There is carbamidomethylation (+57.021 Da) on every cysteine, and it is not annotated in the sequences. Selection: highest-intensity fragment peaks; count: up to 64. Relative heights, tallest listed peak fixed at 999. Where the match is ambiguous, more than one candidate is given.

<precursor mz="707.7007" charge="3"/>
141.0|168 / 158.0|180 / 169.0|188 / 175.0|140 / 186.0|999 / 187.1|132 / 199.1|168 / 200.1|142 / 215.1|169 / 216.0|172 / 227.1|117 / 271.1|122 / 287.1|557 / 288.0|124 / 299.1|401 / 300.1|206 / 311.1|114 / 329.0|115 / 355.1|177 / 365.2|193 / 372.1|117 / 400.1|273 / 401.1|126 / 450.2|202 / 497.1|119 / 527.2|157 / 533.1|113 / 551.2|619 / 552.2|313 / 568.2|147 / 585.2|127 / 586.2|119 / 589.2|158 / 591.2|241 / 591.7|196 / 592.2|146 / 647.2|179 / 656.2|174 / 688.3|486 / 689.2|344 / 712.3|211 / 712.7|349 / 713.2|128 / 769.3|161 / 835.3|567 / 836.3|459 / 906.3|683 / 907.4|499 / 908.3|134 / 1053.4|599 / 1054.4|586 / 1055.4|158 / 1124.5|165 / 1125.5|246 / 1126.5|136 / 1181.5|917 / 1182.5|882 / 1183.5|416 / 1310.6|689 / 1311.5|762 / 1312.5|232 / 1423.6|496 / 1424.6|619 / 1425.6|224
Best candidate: ANLTNAILEGAFAFHTQFR (99%)
Modified residues: none; Theoretical neutral mass: 2120.0803 Da; Intensity explained: 51%; Cleavages seen: 15 of 18; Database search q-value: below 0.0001; Source protein: Pentapeptide repeat (Tery_0734, Q118A9); Neutral mass: 2120.080 Da; Residues whose order the peaks leave open: A1-N2, N5-A6, Q17-F18
Peak annotations:
ion	m/z
b2	186.0
y10	1181.5
y11	1310.6
y7	906.3
y4	551.2
y8	1053.4
y6	835.3
y7 iso1	907.4
y12	1423.6
y5	688.3
b3	299.1
y12++	712.7
b4	400.1
y10++	591.2
y3	450.2
b2-NH3	169.0
a2 or y1-NH3	158.0
y11++	656.2
y9	1124.5
y13++	769.3
y8++	527.2
y1	175.0
b6	585.2
a3	271.1
b5-NH3	497.1
a4	372.1
y4-H2O	533.1

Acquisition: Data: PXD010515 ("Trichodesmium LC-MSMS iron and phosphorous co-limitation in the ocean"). This one is from Trichodesmium erythraeum IMS101. The sample: strain: IMS101. Protease: trypsin. The instrument was Orbitrap Fusion. Low-resolution MS/MS; allow 0.5 m/z on fragment masses.